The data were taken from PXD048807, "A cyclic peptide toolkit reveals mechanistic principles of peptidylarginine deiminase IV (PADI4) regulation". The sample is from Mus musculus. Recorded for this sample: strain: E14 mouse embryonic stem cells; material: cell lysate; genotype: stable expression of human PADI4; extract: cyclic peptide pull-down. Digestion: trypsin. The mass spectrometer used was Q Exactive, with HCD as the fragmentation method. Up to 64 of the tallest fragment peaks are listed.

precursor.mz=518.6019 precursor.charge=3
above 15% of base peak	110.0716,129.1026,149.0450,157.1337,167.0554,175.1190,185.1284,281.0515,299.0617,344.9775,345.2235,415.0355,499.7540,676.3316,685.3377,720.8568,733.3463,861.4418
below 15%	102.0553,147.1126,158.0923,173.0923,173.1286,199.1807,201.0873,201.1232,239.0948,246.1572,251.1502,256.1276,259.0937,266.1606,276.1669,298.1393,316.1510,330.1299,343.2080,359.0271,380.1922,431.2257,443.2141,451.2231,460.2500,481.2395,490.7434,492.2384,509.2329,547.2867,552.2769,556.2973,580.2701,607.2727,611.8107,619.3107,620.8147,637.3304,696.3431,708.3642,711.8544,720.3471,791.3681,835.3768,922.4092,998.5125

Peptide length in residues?
14 residues.

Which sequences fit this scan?
LAEELHKGESDVAR - 99%

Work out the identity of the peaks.
imm E 102.0553, imm H 110.0716, a2 157.1337, y1-17 158.0923, int AE-28 173.0923, y1 175.1190, b2 185.1284, int AE 201.0873, y2 246.1572, int LH 251.1502, int EE 259.0937, int HK 266.1606, int AEE 330.1299, y3 345.2235, int ELH 380.1922, y8^2 431.2257, b4 443.2141, y4 460.2500, y9-18^2 490.7434, y9^2 499.7540, int EELH 509.2329, y5 547.2867, b5 556.2973, y11-18^2 611.8107, y11^2 620.8147, y6 676.3316, y12^2 685.3377, y13-18^2 711.8544, y13^2 720.8568, y7 733.3463, y8 861.4418

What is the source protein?
MMS19 nucleotide excision repair protein homolog (Mms19, Q9D071), residues 530 to 543.